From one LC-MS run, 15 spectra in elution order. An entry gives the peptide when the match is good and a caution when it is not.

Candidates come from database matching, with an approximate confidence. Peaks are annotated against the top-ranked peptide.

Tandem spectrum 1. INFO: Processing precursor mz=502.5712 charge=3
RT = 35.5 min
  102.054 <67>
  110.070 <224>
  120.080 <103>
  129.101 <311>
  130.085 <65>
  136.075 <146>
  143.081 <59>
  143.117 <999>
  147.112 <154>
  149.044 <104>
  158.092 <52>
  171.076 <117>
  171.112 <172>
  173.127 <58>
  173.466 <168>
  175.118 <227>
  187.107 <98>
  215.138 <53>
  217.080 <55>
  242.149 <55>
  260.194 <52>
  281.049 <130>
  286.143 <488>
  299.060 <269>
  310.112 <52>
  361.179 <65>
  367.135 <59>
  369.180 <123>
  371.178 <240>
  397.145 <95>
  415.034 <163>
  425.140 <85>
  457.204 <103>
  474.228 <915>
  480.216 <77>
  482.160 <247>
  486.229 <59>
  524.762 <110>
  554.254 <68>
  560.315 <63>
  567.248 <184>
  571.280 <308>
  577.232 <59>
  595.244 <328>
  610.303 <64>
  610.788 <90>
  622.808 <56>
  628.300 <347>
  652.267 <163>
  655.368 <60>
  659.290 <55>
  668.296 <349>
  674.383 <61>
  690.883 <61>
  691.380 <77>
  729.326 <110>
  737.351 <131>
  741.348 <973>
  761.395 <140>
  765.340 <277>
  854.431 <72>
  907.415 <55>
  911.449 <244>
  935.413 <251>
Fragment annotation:
175.12: y1 +R
361.18: y3 +GE
474.23: y4 +P(+15.99)
571.28: y5 +P
628.30: y6 +G
741.35: y7 +P(+15.99)
371.18: y7^2+
854.43: y8 +L
911.45: y9 +G
524.76: y10^2+ +H
610.79: y12^2+ +GD
668.30: y13^2+ +D
171.11: b2 +GL
595.24: b6
652.27: b7 +G
765.34: b8 +L
935.41: b10 +P(+15.99)G
158.09: y1-NH3
457.20: y4-NH3
554.25: y5-NH3
659.29: y13-H2O^2+
577.23: b6-H2O
143.12: a2
567.25: a6
737.35: a8
907.42: a10
143.08: P(+15.99)G-CO internal
171.08: P(+15.99)G internal
310.11: GDH internal
367.14: GDHG internal
425.14: DGDH internal
102.05: immonium E
110.07: immonium H
Best hit: GLDGDHGLP(+15.99)GPP(+15.99)GER
Match probability: 0.90
Other possibilities: nothing close
Modifications: oxidation on P9 and oxidation on P12 | Theoretical neutral mass: 1504.6906 Da | Bond coverage: 11 of 14 | Taxon: Labeo rohita

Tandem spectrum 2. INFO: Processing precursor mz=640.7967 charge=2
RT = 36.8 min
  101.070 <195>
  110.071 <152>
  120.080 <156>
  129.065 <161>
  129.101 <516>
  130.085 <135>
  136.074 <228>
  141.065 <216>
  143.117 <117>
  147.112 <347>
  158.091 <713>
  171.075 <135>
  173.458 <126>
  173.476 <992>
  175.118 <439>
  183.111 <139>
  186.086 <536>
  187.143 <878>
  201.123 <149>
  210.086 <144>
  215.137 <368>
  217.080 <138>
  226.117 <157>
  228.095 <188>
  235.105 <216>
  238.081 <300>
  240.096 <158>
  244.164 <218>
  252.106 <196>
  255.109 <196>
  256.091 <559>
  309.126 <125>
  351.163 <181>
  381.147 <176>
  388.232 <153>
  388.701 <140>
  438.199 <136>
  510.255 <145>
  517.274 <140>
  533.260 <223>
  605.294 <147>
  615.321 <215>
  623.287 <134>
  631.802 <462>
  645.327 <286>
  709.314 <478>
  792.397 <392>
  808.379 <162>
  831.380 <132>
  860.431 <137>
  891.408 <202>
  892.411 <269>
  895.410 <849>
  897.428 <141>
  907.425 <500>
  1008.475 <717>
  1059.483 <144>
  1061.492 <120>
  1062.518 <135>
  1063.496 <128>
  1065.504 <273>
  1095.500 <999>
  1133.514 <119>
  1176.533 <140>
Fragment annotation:
175.12: y1 +R
388.23: y3 +NV
517.27: y4 +E
645.33: y5 +Q
792.40: y6 +F
907.43: y7 +D
1008.48: y8 +T
1095.50: y9 +S
186.09: b2 +NA
255.11: b3-H2O
256.09: b3-NH3
158.09: a2
101.07: immonium Q
120.08: immonium F
Best hit: NASTDFQENVR
Match probability: 0.99
Other possibilities: nothing close
Modifications: none | Theoretical neutral mass: 1279.5793 Da | Bond coverage: 8 of 10 | Taxon: Labeo rohita | Peptide ends: one end was not made by the enzyme

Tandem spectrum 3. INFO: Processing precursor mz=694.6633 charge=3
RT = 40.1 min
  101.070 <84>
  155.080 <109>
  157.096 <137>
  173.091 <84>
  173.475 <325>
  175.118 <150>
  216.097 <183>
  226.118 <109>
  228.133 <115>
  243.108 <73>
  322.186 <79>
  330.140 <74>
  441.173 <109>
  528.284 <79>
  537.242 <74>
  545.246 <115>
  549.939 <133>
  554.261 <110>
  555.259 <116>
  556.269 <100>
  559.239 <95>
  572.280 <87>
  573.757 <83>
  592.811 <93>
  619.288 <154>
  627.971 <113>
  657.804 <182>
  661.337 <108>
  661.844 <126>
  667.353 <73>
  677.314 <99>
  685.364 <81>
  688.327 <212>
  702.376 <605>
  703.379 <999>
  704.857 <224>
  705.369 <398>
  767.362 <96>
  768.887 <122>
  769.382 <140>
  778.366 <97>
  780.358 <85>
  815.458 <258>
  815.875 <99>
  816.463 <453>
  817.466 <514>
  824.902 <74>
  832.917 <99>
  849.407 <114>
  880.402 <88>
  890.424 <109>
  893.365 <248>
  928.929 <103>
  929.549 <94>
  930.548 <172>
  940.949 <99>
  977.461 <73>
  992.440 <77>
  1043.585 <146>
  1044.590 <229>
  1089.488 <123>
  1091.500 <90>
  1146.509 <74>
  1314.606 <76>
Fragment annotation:
175.12: y1 +R
528.28: y9^2+
592.81: y10^2+ +E
661.34: y11^2+ +H
704.86: y12^2+ +S
768.89: y13^2+ +Q
832.92: y14^2+ +Q
890.42: y15^2+ +D
940.95: y16^2+ +T
173.09: a2
688.33: precursor-H2O^3+
101.07: immonium Q
661.84: y11^2+ 13C
769.38: y13^2+ 13C
Best hit: EATDQQSHEGEAALRPWR selected as M+1
Match probability: 0.90
Other possibilities: nothing close
Modifications: none | Theoretical neutral mass: 2079.9722 Da | Bond coverage: 9 of 17

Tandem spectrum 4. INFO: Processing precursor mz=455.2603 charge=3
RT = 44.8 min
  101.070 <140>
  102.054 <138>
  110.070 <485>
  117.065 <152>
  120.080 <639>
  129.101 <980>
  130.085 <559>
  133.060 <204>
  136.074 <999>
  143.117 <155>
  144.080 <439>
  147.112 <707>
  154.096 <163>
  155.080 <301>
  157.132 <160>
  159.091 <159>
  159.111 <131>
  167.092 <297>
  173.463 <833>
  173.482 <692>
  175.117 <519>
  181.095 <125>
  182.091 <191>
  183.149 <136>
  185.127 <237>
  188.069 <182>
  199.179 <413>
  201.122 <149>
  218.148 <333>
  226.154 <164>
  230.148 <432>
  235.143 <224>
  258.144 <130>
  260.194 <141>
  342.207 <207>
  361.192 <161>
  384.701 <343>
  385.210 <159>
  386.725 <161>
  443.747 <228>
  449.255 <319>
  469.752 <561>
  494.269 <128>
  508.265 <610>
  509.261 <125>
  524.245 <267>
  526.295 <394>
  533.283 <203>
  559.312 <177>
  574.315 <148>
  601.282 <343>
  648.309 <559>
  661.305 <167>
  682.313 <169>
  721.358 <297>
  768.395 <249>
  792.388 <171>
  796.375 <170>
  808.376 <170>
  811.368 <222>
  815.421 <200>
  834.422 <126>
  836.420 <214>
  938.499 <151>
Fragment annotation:
147.11: y1 +K
218.15: y2 +A
574.32: y5 +NEI
768.40: y6 +H(+57.02)
384.70: y6^2+
938.50: y8 +GI
469.75: y8^2+
526.30: y9^2+ +L
129.10: y1-H2O
130.09: y1-NH3
201.12: y2-NH3
182.09: b2-H2O
386.73: b7-H2O^2+
443.75: b8-H2O^2+
508.27: b9-H2O^2+
101.07: a1
449.26: precursor-H2O^3+
102.05: immonium E
110.07: immonium H
Best hit: QAILGIH(+57.02)NEIAK
Match probability: 0.75
Other possibilities: nothing close

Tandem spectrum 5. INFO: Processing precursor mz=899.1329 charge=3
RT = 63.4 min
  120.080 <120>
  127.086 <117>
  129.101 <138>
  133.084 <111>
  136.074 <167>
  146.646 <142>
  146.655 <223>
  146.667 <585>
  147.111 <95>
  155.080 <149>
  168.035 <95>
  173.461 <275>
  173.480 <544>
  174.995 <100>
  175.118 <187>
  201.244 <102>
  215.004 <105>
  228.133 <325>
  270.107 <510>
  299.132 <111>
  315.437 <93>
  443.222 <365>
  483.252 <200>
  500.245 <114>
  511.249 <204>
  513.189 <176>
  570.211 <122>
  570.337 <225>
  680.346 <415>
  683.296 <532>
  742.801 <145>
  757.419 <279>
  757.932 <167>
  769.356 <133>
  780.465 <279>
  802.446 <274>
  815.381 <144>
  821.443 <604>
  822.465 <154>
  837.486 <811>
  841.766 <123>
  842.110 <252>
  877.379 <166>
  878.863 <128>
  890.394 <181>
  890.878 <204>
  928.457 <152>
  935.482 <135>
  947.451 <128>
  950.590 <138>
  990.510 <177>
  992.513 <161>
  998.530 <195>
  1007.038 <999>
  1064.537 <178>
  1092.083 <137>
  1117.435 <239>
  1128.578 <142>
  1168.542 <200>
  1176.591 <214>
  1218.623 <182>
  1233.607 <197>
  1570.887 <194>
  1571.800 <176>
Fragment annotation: no ion series assigned
Best hit: not identified

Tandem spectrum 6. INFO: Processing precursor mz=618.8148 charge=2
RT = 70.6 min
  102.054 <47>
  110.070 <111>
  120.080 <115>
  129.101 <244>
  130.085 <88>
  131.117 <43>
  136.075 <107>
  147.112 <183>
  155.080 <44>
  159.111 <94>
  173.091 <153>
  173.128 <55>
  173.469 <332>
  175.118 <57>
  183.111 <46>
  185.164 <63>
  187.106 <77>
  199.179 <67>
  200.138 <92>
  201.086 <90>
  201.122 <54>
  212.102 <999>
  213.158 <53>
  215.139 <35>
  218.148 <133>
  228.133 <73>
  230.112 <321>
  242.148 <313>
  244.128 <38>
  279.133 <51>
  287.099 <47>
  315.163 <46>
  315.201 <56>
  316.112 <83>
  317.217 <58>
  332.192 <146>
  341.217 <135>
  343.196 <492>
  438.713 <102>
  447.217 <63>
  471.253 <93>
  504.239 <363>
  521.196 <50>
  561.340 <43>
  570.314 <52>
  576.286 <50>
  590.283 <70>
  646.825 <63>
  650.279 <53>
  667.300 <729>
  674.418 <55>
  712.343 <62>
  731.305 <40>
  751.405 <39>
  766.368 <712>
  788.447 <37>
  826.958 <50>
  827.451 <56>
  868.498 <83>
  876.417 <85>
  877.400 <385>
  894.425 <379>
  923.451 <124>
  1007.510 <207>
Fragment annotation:
147.11: y1 +K
218.15: y2 +A
332.19: y3 +N
447.22: y4 +D
504.24: y5 +G
667.30: y6 +Y
766.37: y7 +V
894.43: y8 +Q
1007.51: y9 +L
230.11: b2 +(+43.01)-SV
343.20: b3 +L
471.25: b4 +Q
129.10: y1-H2O
130.09: y1-NH3
200.14: y2-H2O
201.12: y2-NH3
315.16: y3-NH3
650.28: y6-NH3
876.42: y8-H2O
877.40: y8-NH3
438.71: y8-H2O^2+
212.10: b2-H2O
315.20: a3
185.16: VL-CO internal
213.16: VL internal
228.13: QV internal
242.15: LQ internal
287.10: GDN internal
341.22: VLQ internal
136.08: immonium Y
Best hit: (+43.01)-SVLQVYGDNAK
Match probability: 0.90
Other possibilities: nothing close
Modifications: carbamylation on the N-terminus | Theoretical neutral mass: 1235.6146 Da | Bond coverage: 9 of 10

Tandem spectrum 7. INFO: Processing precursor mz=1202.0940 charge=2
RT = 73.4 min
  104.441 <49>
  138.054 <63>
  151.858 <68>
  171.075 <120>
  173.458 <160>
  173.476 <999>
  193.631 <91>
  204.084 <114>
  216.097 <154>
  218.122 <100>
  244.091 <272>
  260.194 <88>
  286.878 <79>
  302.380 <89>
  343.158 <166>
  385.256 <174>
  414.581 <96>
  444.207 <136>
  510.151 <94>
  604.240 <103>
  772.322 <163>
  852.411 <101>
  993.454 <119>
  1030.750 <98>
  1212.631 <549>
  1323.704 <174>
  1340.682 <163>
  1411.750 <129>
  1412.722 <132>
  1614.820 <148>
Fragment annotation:
260.19: y2 +LK
1212.63: y11
1340.68: y12 +Q
1411.75: y13 +A
244.09: b2 +(+57.02)-GE
343.16: b3 +V
444.21: b4 +T
604.24: b5 +C(+57.02)
772.32: b7-H2O
216.10: a2
Best hit: (+57.02)-GEVTC(+57.02)SVTTAQPLDEANLAELK
Match probability: 0.40
Other possibilities: nothing close

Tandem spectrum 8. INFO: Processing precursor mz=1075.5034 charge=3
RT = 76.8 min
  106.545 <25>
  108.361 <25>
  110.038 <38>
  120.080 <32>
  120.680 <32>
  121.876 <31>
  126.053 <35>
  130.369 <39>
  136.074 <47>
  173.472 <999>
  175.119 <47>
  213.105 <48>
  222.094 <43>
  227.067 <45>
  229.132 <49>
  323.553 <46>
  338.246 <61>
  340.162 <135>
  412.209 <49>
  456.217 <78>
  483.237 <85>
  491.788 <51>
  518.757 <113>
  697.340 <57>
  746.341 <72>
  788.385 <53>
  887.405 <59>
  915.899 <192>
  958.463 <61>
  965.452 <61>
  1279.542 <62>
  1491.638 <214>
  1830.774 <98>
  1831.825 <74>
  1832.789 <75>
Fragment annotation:
175.12: y1 +R
887.41: y6
1279.54: y10
1491.64: y12 +PD
746.34: y12^2+
1830.77: y16
915.90: y16^2+
456.22: b5
340.16: QPGG internal
136.07: immonium Y
Best hit: QGQAAPQAAAAAAASQPGGQPDYSAAWAEYYR selected as M+1
Match probability: 0.60
Other possibilities: nothing close

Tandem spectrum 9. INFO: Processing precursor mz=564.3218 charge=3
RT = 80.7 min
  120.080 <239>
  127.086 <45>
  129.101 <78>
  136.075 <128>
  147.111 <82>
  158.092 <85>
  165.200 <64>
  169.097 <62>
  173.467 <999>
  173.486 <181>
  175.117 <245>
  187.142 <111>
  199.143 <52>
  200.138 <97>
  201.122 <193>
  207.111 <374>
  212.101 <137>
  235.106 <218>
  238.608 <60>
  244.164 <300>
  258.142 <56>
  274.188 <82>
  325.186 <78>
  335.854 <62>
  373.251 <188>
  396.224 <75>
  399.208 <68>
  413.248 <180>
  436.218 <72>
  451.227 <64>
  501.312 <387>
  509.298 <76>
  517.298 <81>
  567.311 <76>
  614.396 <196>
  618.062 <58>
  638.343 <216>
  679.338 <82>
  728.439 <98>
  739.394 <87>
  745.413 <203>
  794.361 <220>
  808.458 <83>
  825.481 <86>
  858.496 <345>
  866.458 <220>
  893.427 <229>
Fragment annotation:
175.12: y1 +R
274.19: y2 +V
373.25: y3 +V
501.31: y4 +Q
614.40: y5 +I
728.44: y6 +N
825.48: y7 +P
413.25: y7^2+
169.10: b2 +AP
396.22: b4 +LN
638.34: b6 +LE
866.46: b8 +ID
158.09: y1-NH3
808.46: y7-NH3
325.19: PLN internal
567.31: PLNLE internal
Best hit: APLNLEIDPNIQVVR
Match probability: 0.99
Other possibilities: nothing close
Modifications: none | Theoretical neutral mass: 1689.9414 Da | Bond coverage: 10 of 14 | Peptide ends: one end was not made by the enzyme

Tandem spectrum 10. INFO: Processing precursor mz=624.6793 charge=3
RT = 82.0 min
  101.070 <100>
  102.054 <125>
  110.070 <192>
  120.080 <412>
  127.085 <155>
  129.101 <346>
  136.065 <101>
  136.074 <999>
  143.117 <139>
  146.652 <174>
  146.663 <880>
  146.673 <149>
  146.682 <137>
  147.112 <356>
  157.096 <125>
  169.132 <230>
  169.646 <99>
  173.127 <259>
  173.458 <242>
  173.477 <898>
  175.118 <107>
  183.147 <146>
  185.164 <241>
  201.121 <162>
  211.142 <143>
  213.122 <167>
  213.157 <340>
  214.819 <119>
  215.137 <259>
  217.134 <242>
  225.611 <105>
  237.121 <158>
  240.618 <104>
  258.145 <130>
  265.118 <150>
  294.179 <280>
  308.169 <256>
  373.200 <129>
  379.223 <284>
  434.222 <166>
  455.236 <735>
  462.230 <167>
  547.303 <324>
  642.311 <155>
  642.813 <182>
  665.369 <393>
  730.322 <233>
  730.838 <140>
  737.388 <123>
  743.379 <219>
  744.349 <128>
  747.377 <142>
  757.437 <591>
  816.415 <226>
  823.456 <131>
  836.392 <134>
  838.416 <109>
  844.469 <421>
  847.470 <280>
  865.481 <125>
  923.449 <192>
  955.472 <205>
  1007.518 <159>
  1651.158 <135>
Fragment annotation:
147.11: y1 +K
434.22: y4 +SAE
547.30: y5 +I
757.44: y7 +PI
379.22: y7^2+
844.47: y8 +S
308.17: b2 +(+57.02)-IH
455.24: b3 +F
665.37: b5 +PL
865.48: b7 +VT
129.10: y1-H2O
258.15: y2-H2O
847.47: b7-H2O
143.12: a1
102.05: immonium E
110.07: immonium H
120.08: immonium F
136.07: immonium Y
Best hit: (+57.02)-IHFPLVTYSPIISAEK
Match probability: 0.55
Other possibilities: IH(+57.02)FPLVTYSPIISAEK, 0.15

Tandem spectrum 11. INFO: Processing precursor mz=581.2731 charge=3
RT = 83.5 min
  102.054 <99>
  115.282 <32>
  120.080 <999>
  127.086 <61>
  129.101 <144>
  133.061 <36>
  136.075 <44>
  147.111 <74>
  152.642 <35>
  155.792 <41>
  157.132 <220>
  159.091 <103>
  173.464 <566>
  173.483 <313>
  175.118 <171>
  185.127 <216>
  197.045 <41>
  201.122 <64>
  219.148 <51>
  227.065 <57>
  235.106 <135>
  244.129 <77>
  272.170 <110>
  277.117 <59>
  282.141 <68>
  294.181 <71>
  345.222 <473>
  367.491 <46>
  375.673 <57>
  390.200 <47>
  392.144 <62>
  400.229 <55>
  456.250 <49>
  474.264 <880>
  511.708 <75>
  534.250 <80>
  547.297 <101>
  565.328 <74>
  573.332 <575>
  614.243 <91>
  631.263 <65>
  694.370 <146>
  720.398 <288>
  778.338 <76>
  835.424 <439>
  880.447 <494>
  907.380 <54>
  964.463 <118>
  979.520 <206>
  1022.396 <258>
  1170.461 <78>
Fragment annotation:
175.12: y1 +R
345.22: y3 +GL
474.26: y4 +E
573.33: y5 +V
720.40: y6 +F
835.42: y7 +D
964.46: y8 +E
244.13: b2 +N(+0.98)K
631.26: b6
778.34: b7 +F
907.38: b8 +E
1022.40: b9 +D
511.71: b9^2+
456.25: y4-H2O
235.11: b4-H2O^2+
614.24: b6-NH3
277.12: FE internal
392.14: FED internal
102.05: immonium E
120.08: immonium F
Best hit: N(+0.98)KDQGSFEDFVEGLR
Match probability: 0.95
Other possibilities: nothing close
Modifications: deamidation on N1 | Theoretical neutral mass: 1740.7955 Da | Bond coverage: 9 of 14 | Taxon: Labeo rohita

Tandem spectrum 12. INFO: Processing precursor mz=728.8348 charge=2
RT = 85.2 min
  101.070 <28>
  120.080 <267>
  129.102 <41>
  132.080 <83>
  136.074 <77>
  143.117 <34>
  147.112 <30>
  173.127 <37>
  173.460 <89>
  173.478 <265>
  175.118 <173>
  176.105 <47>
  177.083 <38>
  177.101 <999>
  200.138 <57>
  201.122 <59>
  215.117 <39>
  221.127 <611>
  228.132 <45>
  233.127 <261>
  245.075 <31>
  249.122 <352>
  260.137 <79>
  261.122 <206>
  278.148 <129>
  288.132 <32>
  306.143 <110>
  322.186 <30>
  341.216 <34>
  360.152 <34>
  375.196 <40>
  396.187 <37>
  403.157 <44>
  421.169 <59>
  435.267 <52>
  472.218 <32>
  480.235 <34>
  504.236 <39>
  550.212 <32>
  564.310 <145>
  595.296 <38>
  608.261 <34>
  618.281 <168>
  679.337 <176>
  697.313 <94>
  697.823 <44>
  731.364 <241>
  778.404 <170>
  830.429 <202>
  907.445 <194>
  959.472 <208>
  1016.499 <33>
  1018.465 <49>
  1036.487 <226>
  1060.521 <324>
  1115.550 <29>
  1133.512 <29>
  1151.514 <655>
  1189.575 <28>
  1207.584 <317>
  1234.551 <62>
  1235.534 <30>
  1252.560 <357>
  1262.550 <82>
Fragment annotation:
175.12: y1 +R
322.19: y2 +F
435.27: y3 +L
564.31: y4 +E
679.34: y5 +D
778.40: y6 +V
907.45: y7 +E
1036.49: y8 +E
1151.51: y9 +D
1252.56: y10 +T
306.14: b2 +(+57.02)-FT
421.17: b3 +D
550.21: b4 +E
1133.51: y9-H2O
1234.55: y10-H2O
1235.53: y10-NH3
288.13: b2-H2O
403.16: b3-H2O
177.10: a1
278.15: a2
245.08: DE internal
120.08: immonium F
Best hit: (+57.02)-FTDEEVDELFR
Match probability: 0.70
Other possibilities: nothing close

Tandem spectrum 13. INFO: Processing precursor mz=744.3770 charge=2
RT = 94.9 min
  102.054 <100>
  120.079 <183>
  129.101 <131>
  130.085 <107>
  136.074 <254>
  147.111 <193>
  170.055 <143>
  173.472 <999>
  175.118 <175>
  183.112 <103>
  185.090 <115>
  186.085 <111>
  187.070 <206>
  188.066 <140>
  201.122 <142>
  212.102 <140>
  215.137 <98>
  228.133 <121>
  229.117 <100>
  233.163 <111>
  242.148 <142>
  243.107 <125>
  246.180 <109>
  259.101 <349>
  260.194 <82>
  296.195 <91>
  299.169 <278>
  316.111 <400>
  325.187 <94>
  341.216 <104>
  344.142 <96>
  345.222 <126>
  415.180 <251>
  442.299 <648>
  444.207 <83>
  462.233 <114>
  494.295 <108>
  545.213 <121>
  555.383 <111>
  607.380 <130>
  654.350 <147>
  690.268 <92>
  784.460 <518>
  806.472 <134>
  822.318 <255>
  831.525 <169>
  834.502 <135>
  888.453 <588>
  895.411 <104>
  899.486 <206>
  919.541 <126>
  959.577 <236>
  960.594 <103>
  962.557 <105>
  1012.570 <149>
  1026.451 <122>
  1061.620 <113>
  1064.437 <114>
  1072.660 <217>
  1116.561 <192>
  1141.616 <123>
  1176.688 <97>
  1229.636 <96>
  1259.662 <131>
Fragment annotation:
175.12: y1 +R
345.22: y3 +GI
888.45: y8
1116.56: y10 +DL
1229.64: y11 +I
188.07: b2 +(+43.01)-SG
259.10: b3 +A
170.06: b2-H2O
Best hit: (+43.01)-SGAIDLPMVTDGIR
Match probability: 0.35
Other possibilities: nothing close

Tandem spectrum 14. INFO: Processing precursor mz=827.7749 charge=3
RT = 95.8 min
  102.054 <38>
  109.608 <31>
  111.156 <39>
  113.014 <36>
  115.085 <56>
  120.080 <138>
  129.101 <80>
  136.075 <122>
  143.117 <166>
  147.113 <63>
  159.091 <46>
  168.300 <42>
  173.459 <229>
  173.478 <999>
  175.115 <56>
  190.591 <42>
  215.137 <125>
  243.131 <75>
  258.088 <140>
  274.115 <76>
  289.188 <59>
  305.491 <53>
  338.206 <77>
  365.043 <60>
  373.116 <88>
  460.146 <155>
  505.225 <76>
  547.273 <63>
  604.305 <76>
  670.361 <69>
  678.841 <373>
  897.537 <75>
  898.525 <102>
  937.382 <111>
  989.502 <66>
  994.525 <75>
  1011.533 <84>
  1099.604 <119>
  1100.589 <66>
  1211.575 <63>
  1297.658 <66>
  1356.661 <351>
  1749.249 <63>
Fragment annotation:
147.11: y1 +K
289.19: y3 +AA
897.54: y9
1099.60: y11 +DS
1356.66: y13 +PC(+57.02)
678.84: y13^2+
243.13: b2 +EI
670.36: b6
1011.53: b10
129.10: y1-H2O
338.21: b3-H2O
994.53: b10-NH3
102.05: a1
215.14: a2
373.12: PC(+57.02)D internal
460.15: PC(+57.02)DS internal
Best hit: EILSQVGLNGIPC(+57.02)DSPVADLIAAK selected as M+1
Match probability: 0.90
Other possibilities: nothing close
Modifications: carbamidomethylation on C13 | Theoretical neutral mass: 2479.2992 Da | Bond coverage: 8 of 23 | Taxon: Labeo rohita

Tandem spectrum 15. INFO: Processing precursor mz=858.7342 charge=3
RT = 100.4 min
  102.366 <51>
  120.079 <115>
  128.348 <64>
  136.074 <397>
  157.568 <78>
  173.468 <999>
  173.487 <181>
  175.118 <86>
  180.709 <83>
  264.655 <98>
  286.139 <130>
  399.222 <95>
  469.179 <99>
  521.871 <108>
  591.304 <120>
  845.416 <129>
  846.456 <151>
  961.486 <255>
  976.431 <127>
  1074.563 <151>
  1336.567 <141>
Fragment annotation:
175.12: y1 +R
591.30: y5
846.46: y8 +AAL
961.49: y9 +D
1074.56: y10 +L
845.42: b8
976.43: b9 +M
1336.57: b12 +NMD
136.07: immonium Y
Best hit: APVDYEGIMNMDYLDAALSESLR selected as M+1
Match probability: 0.85
Other possibilities: APVDYEGIMN(+0.98)MDYLDAALSESLR, 0.05
Modifications: none | Theoretical neutral mass: 2572.1825 Da | Bond coverage: 8 of 22

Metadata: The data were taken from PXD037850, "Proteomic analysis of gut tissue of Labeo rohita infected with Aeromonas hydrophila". Organism of origin: Labeo rohita. Conditions of this sample: material: intestine tissue; treatment: vehicle (PBS injection); time: 48 hours post infection. The digest was prepared with trypsin. Peptides were fragmented with HCD and the spectra were recorded on Orbitrap Fusion.